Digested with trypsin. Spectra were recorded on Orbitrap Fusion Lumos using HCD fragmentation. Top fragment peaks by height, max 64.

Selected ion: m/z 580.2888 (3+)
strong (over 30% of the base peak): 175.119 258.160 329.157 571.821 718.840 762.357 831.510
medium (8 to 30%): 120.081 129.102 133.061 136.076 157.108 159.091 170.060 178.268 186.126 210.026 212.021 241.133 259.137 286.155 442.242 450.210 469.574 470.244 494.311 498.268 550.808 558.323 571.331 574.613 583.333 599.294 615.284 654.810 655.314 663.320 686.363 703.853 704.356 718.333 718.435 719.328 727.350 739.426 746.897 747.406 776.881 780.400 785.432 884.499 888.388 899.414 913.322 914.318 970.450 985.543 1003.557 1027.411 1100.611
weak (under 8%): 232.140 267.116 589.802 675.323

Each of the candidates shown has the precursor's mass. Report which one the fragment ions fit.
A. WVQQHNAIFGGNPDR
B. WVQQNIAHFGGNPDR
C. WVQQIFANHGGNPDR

Selected: B, WVQQNIAHFGGNPDR.

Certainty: good
Fragment assignments: 120.081: immonium F, 157.108: y1-H2O, 159.091: immonium W, 175.119: y1, 258.160: a2, 286.155: b2, 450.210: y8(2+), 574.613: prec-NH3(3+), 599.294: y11(2+), 615.284: y6, 654.810: y12-NH3(2+), 655.314: y12-NH3(2+) M+1, 663.320: y12(2+), 718.840: y13-NH3(2+), 727.350: y13(2+), 762.357: y7, 776.881: y14(2+), 899.414: y8, 970.450: y9
Likely co-fragmented peptide: RGDLPFVVTR (2+, m/z 580.33): 329.157: b3, 442.242: b4, 686.363: b6, 785.432: b7, 831.510: y7, 884.499: b8, 985.543: b9, 1003.557: y9